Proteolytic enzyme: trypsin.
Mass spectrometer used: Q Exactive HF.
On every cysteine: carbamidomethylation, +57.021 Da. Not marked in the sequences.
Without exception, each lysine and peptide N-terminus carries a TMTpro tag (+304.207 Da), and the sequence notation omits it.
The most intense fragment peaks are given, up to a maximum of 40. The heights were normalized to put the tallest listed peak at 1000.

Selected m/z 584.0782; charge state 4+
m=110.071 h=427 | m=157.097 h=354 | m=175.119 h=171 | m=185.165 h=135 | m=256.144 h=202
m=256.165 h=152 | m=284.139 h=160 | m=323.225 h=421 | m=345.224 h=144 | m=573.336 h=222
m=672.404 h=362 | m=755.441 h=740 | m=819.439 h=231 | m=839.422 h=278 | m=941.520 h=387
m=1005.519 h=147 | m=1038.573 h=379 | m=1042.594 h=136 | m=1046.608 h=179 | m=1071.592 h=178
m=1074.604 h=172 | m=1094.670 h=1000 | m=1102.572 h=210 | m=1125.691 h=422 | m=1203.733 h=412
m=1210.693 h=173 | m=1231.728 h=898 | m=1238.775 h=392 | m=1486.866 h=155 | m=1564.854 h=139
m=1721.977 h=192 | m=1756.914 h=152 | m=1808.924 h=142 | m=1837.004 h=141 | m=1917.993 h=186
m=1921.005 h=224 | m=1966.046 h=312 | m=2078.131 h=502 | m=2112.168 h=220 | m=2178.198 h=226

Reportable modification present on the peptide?
Yes - oxidation on M8.

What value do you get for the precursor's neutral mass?
Take the m/z, subtract 1.00728, multiply what remains by 4, and you get 2332.284 Da.

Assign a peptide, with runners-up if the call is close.
LKEDHPWM[+15.9949]VVEGIR
Conf.: 0.99
Competing matches: none

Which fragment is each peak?
- H immonium, 110.071
- y1+, 175.119
- y3+, 345.224
- y5+, 573.336
- y6+, 672.404
- y7-CH4SO+, 755.441
- y7+, 819.439
- y8-CH4SO+, 941.520
- y8+, 1005.519
- y9-CH4SO+, 1038.573
- b4+, 1094.670
- y9+, 1102.572
- a5+, 1203.733
- b5+, 1231.728

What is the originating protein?
Fibronectin type III and SPRY domain-containing protein 1 (Fsd1, A0A9K3Y875), residues 213 to 226.

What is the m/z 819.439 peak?
You are looking at y7+ at m/z 819.439, which corresponds to the last 7 residues (MVVEGIR), charge 1+.